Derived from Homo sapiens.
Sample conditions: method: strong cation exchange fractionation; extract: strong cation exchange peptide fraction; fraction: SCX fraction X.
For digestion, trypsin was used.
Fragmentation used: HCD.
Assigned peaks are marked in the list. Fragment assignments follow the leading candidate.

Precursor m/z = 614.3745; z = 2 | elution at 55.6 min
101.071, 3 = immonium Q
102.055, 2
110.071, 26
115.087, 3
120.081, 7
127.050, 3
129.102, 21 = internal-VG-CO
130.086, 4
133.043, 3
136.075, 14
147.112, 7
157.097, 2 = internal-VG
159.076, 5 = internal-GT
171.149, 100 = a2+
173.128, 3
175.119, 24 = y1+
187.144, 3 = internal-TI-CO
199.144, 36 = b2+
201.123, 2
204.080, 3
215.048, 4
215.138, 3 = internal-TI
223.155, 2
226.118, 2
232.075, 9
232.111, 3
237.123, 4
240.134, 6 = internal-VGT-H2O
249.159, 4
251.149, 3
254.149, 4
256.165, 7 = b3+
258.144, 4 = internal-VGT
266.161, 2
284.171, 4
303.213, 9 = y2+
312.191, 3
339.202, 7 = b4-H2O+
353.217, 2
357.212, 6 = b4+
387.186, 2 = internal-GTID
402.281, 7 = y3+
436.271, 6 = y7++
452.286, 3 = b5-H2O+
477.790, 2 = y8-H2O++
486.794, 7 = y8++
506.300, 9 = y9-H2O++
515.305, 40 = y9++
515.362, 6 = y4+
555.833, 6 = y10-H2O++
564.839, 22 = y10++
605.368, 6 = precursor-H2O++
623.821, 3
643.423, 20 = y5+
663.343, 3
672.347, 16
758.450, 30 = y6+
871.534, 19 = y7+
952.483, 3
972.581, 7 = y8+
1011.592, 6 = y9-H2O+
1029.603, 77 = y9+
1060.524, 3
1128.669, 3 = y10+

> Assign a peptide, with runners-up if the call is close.
* VVGTIDQLVKR | 99%